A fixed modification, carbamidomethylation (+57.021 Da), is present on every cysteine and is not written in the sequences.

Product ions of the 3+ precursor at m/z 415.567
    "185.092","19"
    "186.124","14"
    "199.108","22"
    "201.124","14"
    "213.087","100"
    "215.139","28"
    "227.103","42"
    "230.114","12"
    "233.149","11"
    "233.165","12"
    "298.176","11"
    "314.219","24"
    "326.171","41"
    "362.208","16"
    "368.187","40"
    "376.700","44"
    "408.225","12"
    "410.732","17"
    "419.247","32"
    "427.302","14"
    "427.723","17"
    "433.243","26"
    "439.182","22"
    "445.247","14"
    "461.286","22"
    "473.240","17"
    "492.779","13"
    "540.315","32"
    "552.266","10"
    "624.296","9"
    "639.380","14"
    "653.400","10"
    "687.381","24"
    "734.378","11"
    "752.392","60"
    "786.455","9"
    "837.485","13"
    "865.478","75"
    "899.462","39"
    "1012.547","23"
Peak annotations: y2 +LT = 233.149, b2 +KG = 186.124, b3 +K = 314.219, b5 +PE = 540.315, b7 +PD = 752.392, b7^2 = 376.700, b8 +I = 865.478, b8^2 = 433.243, b9 +F = 1012.547, y2-18 = 215.139, y3-18 = 362.208, b7-18 = 734.378, b7-17^2 = 368.187, a8 = 837.485, int. PD-28 = 185.092, int. PE-28 = 199.108, int. PD = 213.087, int. PE = 227.103, int. PDI = 326.171, int. PEPD = 439.182, int. PDIF = 473.240, int. PEPDI = 552.266
Peptide: KGKPEPDIFLT - 0.99
Mods: none | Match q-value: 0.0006 | Protein match: Pseudouridine 5'-phosphatase (PUDP, F6Q1R8) | Protein's organism: Equus caballus | Observed mass: 1243.679 Da | Termini: one end was not made by the enzyme | Order not shown by the fragments: K1-G2, P4-E5, P6-D7, L10-T11

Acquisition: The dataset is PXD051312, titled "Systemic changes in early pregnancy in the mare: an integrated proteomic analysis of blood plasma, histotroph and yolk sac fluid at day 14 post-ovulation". organism=Equus caballus. Plasma lysed in Na2CO3 with inhibitors, sonicated, urea/thiourea denatured, reduced (DTT), alkylated (iodoacetamide), Lys-C/trypsin digested, lipids precipitated with formic acid, desalted; processed in batches of 12; LC-MS/MS on Orbitrap (Exactive Plus / Exploris 480). Enzyme used for proteolysis: trypsin. Fragmentation: HCD.